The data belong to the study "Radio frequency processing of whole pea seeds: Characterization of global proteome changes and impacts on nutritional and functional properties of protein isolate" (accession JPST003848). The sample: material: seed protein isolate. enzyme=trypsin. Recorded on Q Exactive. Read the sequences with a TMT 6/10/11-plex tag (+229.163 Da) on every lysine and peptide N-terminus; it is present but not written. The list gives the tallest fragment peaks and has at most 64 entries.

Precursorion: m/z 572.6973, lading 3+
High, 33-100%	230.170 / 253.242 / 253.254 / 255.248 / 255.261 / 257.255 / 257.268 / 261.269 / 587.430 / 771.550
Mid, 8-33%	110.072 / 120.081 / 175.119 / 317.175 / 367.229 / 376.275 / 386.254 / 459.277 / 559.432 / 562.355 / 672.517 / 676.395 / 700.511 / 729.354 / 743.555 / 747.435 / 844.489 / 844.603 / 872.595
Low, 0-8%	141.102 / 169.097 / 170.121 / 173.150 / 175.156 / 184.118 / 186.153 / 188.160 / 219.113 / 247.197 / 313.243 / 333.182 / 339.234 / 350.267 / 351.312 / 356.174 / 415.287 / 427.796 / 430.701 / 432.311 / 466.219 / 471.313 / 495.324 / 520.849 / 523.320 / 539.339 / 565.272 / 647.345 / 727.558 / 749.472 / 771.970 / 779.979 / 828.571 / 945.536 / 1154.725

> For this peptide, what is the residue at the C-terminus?
That is lysine (K).

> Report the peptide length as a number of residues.
The peptide has 9 residues.

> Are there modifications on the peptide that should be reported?
No.

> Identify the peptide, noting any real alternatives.
KIATPANWK (confidence 99%)

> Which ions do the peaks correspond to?
230.17 [tag ion], 771.55 [b3], 587.43 [b1], 376.28 [y1], 872.60 [b4], 844.60 [a4], 700.51 [b2], 672.52 [a2], 559.43 [a1], 844.49 [y5], 743.56 [a3], 562.36 [y2], 676.40 [y3], 747.44 [y4], 1154.73 [b7], 427.80 [b4-H2O++], 520.85 [b6++], 945.54 [y6]

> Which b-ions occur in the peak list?
b1, b2, b3, b4, b6 and b7.

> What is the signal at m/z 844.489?
The signal at m/z 844.489 is annotated y5: the last 5 residues (PANWK), charge 1+.

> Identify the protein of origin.
thioredoxin-dependent peroxiredoxin (KIW84_072235, A0A9D4ZWX1, Pisum sativum), residues 179 to 187.